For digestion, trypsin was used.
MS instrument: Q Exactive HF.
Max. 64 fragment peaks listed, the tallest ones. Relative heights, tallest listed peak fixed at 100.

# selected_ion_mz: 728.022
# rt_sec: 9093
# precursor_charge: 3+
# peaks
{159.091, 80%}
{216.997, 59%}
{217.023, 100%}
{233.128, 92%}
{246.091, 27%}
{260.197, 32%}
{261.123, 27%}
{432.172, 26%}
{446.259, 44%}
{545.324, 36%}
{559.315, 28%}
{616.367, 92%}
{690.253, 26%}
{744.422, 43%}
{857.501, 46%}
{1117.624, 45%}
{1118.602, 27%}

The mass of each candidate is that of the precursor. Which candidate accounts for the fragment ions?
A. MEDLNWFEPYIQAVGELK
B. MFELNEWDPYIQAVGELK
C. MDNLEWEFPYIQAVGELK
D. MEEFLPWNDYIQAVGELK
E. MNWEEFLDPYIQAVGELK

Answer: E
Counting the matched b and y ions gives 8 for A, 8 for B, 8 for C, 6 for D and 11 for E.

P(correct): 99%
Peak annotations:
* 159.091 = immonium W
* 233.128 = PY-28 internal
* 246.091 = b_2
* 260.197 = y_2
* 261.123 = PY internal
* 432.172 = b_3
* 446.259 = y_4
* 545.324 = y_5
* 559.315 = y_10^2
* 616.367 = y_6
* 690.253 = b_5
* 744.422 = y_7
* 857.501 = y_8
* 1117.624 = y_10